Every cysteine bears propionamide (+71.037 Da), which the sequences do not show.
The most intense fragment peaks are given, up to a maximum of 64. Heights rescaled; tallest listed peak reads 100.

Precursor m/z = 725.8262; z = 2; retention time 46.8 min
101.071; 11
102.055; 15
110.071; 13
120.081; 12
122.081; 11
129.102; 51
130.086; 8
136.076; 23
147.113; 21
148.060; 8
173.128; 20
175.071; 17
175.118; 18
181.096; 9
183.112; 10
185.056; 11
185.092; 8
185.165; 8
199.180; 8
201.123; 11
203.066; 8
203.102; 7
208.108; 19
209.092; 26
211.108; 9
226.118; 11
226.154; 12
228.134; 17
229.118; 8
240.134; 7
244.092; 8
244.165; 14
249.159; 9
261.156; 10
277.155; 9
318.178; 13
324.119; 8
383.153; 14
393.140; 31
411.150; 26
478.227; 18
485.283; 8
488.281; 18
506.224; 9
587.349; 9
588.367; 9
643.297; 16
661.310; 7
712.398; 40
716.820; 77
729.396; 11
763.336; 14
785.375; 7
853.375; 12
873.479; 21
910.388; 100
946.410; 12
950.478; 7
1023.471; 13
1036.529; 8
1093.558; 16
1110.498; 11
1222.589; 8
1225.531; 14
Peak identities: 148.06 = y1 +E, 853.38 = y7, 910.39 = y8 +G, 1023.47 = y9 +I, 1110.50 = y10 +S, 1225.53 = y11 +D, 226.12 = b2 +QP, 208.11 = b2-H2O, 209.09 = b2-NH3, 324.12 = b3-NH3, 411.15 = b4-NH3, 643.30 = b12-H2O++, 101.07 = a1, 716.82 = parent-H2O++, 228.13 = int IGG, 102.06 = imm. E, 120.08 = imm. F
Likeliest peptide: QPDSIGGTRFEDE (confidence 99%)
Modified residues: none
Elemental formula: C60H91N17O25
Calculated monoisotopic mass: 1449.6372 Da
Mass error: +0.4 ppm
Matched intensity: 39%
Backbone bonds with an ion: 6 of 12
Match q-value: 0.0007
Source protein: Uncharacterized protein (PANT1444_LOCUS20985, A0A7S0I590)
Observed mass: 1449.638 Da

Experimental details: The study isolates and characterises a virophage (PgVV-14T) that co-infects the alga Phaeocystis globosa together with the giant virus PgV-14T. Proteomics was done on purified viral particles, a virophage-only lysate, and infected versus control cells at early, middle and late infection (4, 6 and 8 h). Conditions of this sample: method: Q Exactive HF. Digestion protease: trypsin. Fragmentation | HCD.